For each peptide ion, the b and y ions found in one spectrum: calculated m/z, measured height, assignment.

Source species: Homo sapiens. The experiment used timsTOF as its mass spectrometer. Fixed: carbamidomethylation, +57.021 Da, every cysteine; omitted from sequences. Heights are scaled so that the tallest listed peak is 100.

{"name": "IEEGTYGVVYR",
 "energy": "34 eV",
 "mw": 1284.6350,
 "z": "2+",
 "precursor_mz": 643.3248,
 "ions": [[243.134,21,"b2"],[338.182,26,"y2"],[372.177,11,"b3"],[429.198,7,"b4"],[437.251,36,"y3"],[530.246,17,"b5"],[536.319,32,"y4"],[593.341,100,"y5"],[693.309,16,"b6"],[756.404,35,"y6"],[857.452,36,"y7"],[914.473,67,"y8"],[1043.516,39,"y9"],[1172.558,17,"y10"]]}

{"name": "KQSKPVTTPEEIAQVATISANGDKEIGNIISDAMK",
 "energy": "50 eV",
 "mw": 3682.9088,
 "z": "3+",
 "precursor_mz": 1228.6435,
 "ions": [[472.288,33,"b4"],[551.249,54,"y5"],[664.333,54,"y6"],[668.409,18,"b6"],[854.467,100,"b16++"],[948.482,71,"y9"],[1190.609,98,"y11"],[1230.144,84,"y24++"],[1338.726,67,"b12"]]}

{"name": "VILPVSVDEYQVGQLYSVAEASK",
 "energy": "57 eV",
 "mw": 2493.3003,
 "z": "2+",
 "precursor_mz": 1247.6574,
 "ions": [[305.182,88,"y3"],[505.262,92,"y5"],[609.397,55,"b6"],[691.362,96,"y7"],[708.465,85,"b7"],[854.425,100,"y8"],[967.509,15,"y9"],[1095.568,39,"y10"],[1152.589,39,"y11"],[1243.657,70,"b11"],[1251.658,77,"y12"],[1342.725,61,"b12"]]}

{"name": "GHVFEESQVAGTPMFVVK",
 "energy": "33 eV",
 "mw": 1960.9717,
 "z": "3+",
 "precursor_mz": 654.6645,
 "ions": [[195.088,15,"b2"],[246.181,5,"y2"],[294.156,45,"b3"],[345.250,9,"y3"],[350.158,30,"b6++"],[360.709,19,"y6++"],[393.674,28,"b7++"],[411.233,12,"y7++"],[439.744,9,"y8++"],[441.224,35,"b4"],[457.704,17,"b8++"],[475.262,11,"y9++"],[492.318,44,"y4"],[507.238,16,"b9++"],[524.797,6,"y10++"],[542.757,14,"b10++"],[570.267,83,"b5"],[571.267,45,"b11++"],[621.791,4,"b12++"],[623.359,5,"y5"],[632.342,5,"y12++"],[670.318,8,"b13++"],[699.310,100,"b6"],[720.411,94,"y6"],[735.838,7,"b14++"],[786.342,43,"b7"],[821.459,12,"y7"],[878.480,93,"y8"],[884.453,5,"y16++"],[914.400,78,"b8"],[949.518,75,"y9"],[1013.469,27,"b9"],[1048.586,13,"y10"],[1084.506,8,"b10"],[1141.527,8,"b11"],[1242.575,3,"b12"],[1392.719,1,"y13"]]}

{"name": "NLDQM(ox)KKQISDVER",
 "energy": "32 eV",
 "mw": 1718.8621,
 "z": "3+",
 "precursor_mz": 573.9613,
 "ions": [[303.148,64,"y5++"],[343.161,53,"b3"],[403.230,44,"y3"],[518.257,39,"y4"],[605.289,51,"y5"],[618.255,33,"b5"],[689.361,100,"y11++"],[746.350,39,"b6"],[746.875,75,"y12++"],[803.417,61,"y13++"]]}

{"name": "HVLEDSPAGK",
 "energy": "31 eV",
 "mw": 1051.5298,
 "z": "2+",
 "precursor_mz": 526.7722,
 "ions": [[275.171,100,"y3"],[372.224,47,"y4"],[459.256,64,"y5"],[479.261,47,"b4"],[594.288,48,"b5"],[681.320,81,"b6"],[778.373,15,"b7"],[816.410,12,"y8"],[849.410,47,"b8"],[915.478,23,"y9"]]}

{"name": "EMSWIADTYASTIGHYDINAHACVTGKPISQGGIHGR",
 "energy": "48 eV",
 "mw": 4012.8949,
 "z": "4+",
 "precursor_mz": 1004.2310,
 "ions": [[232.140,31,"y2"],[348.122,59,"b3"],[511.281,45,"y10++"],[534.202,44,"b4"],[539.305,37,"y5"],[596.326,22,"y6"],[603.839,46,"y12++"],[647.286,46,"b5"],[654.363,43,"y13++"],[718.323,33,"b6"],[811.417,43,"y8"],[819.431,21,"y16++"],[923.479,64,"y18++"],[980.500,41,"y19++"],[1021.554,100,"y10"],[1037.042,27,"y20++"],[1094.556,44,"y21++"],[1176.087,30,"y22++"],[1189.031,28,"b21++"],[1244.617,32,"y23++"],[1273.127,22,"y24++"],[1307.718,38,"y13"],[1329.670,37,"y25++"],[1380.193,19,"y26++"]]}

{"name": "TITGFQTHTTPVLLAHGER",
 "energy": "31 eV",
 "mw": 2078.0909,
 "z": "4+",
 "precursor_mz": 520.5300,
 "ions": [[361.183,27,"y3"],[398.227,39,"y7++"],[496.288,24,"y9++"],[498.242,39,"y4"],[520.277,37,"b5"],[569.279,100,"y5"],[648.335,26,"b6"],[682.363,62,"y6"],[716.389,61,"y13++"],[795.447,54,"y7"],[882.463,24,"y16++"],[894.516,12,"y8"],[989.529,25,"y18++"],[991.568,34,"y9"],[1092.616,19,"y10"],[1193.664,10,"y11"]]}

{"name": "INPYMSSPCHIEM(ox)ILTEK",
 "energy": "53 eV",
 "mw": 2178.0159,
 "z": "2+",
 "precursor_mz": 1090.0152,
 "ions": [[377.203,68,"y3"],[488.250,55,"b4"],[490.287,43,"y4"],[603.371,25,"y5"],[619.291,100,"b5"],[706.323,62,"b6"],[750.407,50,"y6"],[879.449,70,"y7"],[1300.581,9,"b11"],[1386.676,24,"y11"]]}

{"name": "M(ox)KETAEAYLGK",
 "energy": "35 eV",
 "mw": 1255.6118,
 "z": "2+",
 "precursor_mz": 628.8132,
 "ions": [[204.134,26,"y2"],[276.138,50,"b2"],[317.218,25,"y3"],[405.180,38,"b3"],[480.282,57,"y4"],[506.228,31,"b4"],[551.319,86,"y5"],[577.265,22,"b5"],[680.361,41,"y6"],[706.308,8,"b6"],[751.398,21,"y7"],[777.345,43,"b7"],[852.446,51,"y8"],[940.408,45,"b8"],[981.489,100,"y9"],[1053.492,26,"b9"],[1109.584,7,"y10"],[1110.514,9,"b10"]]}

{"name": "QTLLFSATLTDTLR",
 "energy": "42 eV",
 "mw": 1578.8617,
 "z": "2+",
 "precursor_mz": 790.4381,
 "ions": [[343.198,50,"b3"],[389.251,37,"y3"],[456.282,67,"b4"],[605.325,37,"y5"],[718.409,53,"y6"],[819.457,91,"y7"],[890.494,36,"y8"],[977.526,100,"y9"],[1124.595,33,"y10"],[1237.679,33,"y11"],[1350.763,40,"y12"]]}

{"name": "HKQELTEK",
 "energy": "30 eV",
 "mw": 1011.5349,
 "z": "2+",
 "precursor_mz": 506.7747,
 "ions": [[266.161,79,"b2"],[377.203,58,"y3"],[394.220,35,"b3"],[523.262,9,"b4"],[619.330,69,"y5"],[636.346,64,"b5"],[737.394,65,"b6"],[747.388,100,"y6"],[866.437,32,"b7"],[875.483,57,"y7"]]}

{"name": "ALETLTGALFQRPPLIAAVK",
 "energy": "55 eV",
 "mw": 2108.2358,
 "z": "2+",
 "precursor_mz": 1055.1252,
 "ions": [[246.181,35,"y2"],[314.171,51,"b3"],[317.218,58,"y3"],[388.255,16,"y4"],[415.219,71,"b4"],[501.340,22,"y5"],[528.303,34,"b5"],[629.350,59,"b6"],[686.372,24,"b7"],[757.409,93,"b8"],[808.529,100,"y8"],[870.493,18,"b9"],[964.630,21,"y9"],[1092.689,33,"y10"],[1145.620,6,"b11"],[1239.757,45,"y11"],[1301.721,34,"b12"],[1352.841,31,"y12"],[1480.900,33,"y14"],[1581.948,40,"y15"]]}

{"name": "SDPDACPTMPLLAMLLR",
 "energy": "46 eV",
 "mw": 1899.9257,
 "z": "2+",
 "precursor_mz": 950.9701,
 "ions": [[486.183,12,"b5"],[646.214,42,"b6"],[716.449,42,"y6"],[844.314,45,"b8"],[926.586,100,"y8"],[1057.626,50,"y9"],[1158.674,9,"y10"],[1255.726,59,"y11"],[1415.757,9,"y12"]]}